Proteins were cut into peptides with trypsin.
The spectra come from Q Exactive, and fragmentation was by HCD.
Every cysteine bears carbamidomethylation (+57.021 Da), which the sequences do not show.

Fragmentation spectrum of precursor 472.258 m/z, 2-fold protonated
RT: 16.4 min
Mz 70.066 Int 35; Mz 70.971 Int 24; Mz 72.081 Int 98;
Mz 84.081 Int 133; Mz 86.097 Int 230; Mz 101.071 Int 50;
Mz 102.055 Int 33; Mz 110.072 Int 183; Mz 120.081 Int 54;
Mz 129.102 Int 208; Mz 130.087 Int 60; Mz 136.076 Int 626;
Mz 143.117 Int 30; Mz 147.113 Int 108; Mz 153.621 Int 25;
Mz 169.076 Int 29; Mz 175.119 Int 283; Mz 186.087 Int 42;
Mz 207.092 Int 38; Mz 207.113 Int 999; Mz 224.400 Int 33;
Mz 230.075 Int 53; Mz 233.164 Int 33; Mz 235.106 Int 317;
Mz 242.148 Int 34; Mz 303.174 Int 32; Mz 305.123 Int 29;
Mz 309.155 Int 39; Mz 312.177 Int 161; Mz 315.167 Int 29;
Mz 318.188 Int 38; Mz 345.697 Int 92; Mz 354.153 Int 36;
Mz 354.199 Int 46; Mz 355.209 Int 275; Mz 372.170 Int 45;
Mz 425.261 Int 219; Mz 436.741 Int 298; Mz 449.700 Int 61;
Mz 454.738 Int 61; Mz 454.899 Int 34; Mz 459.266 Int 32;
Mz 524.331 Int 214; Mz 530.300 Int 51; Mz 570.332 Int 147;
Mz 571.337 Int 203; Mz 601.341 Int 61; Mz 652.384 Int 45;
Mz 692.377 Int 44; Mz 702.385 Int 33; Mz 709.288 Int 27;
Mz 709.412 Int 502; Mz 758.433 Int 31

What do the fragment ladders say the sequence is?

The neutral mass calculated from the precursor m/z 472.258 and charge 2+ is 942.501 Da.

The y-ion series, read from the C-terminus, with a start of 19.018 (water plus a proton):
y1 175.119: +156.101 = R
y2 312.177: +137.058 = H
y3 425.261: +113.084 = L/I
y4 524.331: +99.070 = V
y5 652.384: +128.053 = Q
y6 709.412: +57.028 = G
The whole peptide (MH+) lies 234.10 above the last y ion, matching a gap that could be A + Y, or F + S, or H + P

What the steps support is [234.10]GQVLHR; they leave the rest open. Any L could be I.

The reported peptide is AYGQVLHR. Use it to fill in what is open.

- AY: calculated 234.100, observed 234.10
Total: 942.504 Da calculated, 942.501 Da from the precursor.

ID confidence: very high
Ion assignments: 175.119: y1 +R; 312.177: y2 +H; 425.261: y3 +L; 524.331: y4 +V; 652.384: y5 +Q; 709.412: y6 +G; 355.209: y6^2; 436.741: y7^2 +Y; 235.106: b2 +AY; 318.188: y5-17^2; 692.377: y6-17; 207.113: a2; 186.087: internal-GQ; 72.081: immonium V; 86.097: immonium L/I; 101.071: immonium Q; 110.072: immonium H; 136.076: immonium Y